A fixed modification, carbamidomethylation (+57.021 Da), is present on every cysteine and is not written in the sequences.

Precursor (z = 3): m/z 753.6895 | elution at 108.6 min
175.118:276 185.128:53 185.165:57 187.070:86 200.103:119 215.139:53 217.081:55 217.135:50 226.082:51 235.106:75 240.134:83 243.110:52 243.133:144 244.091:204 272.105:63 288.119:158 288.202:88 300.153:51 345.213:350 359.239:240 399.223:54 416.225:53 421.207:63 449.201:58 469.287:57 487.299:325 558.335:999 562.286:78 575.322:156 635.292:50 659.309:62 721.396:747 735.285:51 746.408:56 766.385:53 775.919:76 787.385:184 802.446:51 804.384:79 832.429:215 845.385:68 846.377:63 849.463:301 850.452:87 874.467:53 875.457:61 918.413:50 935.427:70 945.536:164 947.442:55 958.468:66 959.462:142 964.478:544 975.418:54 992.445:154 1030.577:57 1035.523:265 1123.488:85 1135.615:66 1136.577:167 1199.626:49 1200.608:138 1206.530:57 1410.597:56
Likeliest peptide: YN(deam)GILNQMGMTADQYAQALR
Probability correct: 0.95
Lower-ranked matches: -
Theoretical neutral mass: 2258.0460 Da | Precursor error: +0.3 ppm | Explained intensity: 67% | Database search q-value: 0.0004 | Source protein: Periplasmic chaperone PpiD (ppiD, P0ADY1) | Residues: 138-157 | Measured neutral mass: 2258.047 Da | Residues whose order the peaks leave open: Y1-I4, N6-Q7
Peak identities:
175.118 276 y1
185.128 53 int(AL)
185.165 57 ?
187.070 86 int(AD)
200.103 119 int(AQ)
215.139 53 ?
217.081 55 ?
217.135 50 ?
226.082 51 ?
235.106 75 int(YA)
240.134 83 ?
243.110 52 int(NQ)
243.133 144 ?
244.091 204 int(DQ)
272.105 63 ?
288.119 158 int(TAD)
288.202 88 y2
300.153 51 ?
345.213 350 ?
359.239 240 y3
399.223 54 int(N(deam)GIL)
416.225 53 ?
421.207 63 a4
449.201 58 b4
469.287 57 y4-H2O
487.299 325 y4
558.335 999 y5
562.286 78 b5
575.322 156 ?
635.292 50 ?
659.309 62 ?
721.396 747 y6
735.285 51 ?
746.408 56 ?
766.385 53 ?
775.919 76 ?
787.385 184 ?
802.446 51 ?
804.384 79 b7
832.429 215 y7-NH3
845.385 68 ?
846.377 63 ?
849.463 301 y7
850.452 87 ?
874.467 53 ?
875.457 61 ?
918.413 50 ?
935.427 70 b8
945.536 164 ?
947.442 55 ?
958.468 66 ?
959.462 142 ?
964.478 544 y8
975.418 54 b9-NH3
992.445 154 b9
1030.577 57 ?
1035.523 265 y9
1123.488 85 b10
1135.615 66 ?
1136.577 167 y10
1199.626 49 ?
1200.608 138 ?
1206.530 57 b11-H2O
1410.597 56 b13

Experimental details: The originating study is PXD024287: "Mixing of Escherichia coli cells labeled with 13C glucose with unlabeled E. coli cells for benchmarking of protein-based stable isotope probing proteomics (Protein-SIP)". Organism(s): Escherichia coli. Experimental condition: strain: K-12; material: cell pellet; medium: M9 minimal medium with glucose. The digesting enzyme was trypsin. Peptides were fragmented with HCD and the spectra were recorded on Q Exactive Plus.